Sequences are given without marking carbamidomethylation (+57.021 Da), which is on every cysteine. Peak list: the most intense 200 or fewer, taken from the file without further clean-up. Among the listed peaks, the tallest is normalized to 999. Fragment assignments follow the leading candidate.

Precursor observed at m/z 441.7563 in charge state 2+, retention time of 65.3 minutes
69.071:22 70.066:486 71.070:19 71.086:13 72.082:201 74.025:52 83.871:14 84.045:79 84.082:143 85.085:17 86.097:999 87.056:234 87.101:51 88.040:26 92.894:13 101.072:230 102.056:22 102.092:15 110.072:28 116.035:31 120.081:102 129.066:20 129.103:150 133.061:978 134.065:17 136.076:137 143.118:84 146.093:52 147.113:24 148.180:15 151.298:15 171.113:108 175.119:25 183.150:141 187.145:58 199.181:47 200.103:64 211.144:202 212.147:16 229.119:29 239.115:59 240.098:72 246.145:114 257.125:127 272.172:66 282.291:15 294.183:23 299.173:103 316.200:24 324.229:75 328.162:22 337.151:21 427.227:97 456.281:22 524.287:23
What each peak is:
- y1, 133.061
- y2, 246.145
- y4, 456.281
- b2, 171.113
- b3, 299.173
- b4, 427.227
- b5, 524.287
- y1-NH3, 116.035
- y2-NH3, 229.119
- a2, 143.118
- int PL-CO, 183.150
- int AQ, 200.103
- int PL, 211.144
- int QQ, 257.125
- int PLI, 324.229
- int AQQ, 328.162
- imm. P, 70.066
- imm. V, 72.082
- imm. Q-NH3, 84.045
- imm. L/I, 86.097
- imm. N, 87.056
- imm. Q, 101.072
- imm. P isotope, 71.070
- imm. L/I isotope, 87.101
- y1 isotope, 134.065
- int PL isotope, 212.147
Sequence: VAQQPLIN (prob. 99%)
PTMs: none
Formula: C39H67N11O12
Monoisotopic mass: 881.4971 Da
Precursor mass error: +1.1 ppm
Protein's organism: Homo sapiens
Precursor neutral mass: 881.498 Da
Order not shown by the fragments: V1-A2

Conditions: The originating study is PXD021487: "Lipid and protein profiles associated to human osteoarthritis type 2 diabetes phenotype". The sample comes from Homo sapiens. Human articular cartilage from osteoarthritis patients with or without type 2 diabetes was profiled to find protein (and lipid) differences linked to the metabolic osteoarthritis/diabetes phenotype. The proteomic part uses label-free shotgun LC-MS/MS of cartilage digests. The sample: material: cartilage; clinical group: osteoarthritis. Digestion: trypsin. Setup: Q Exactive, HCD.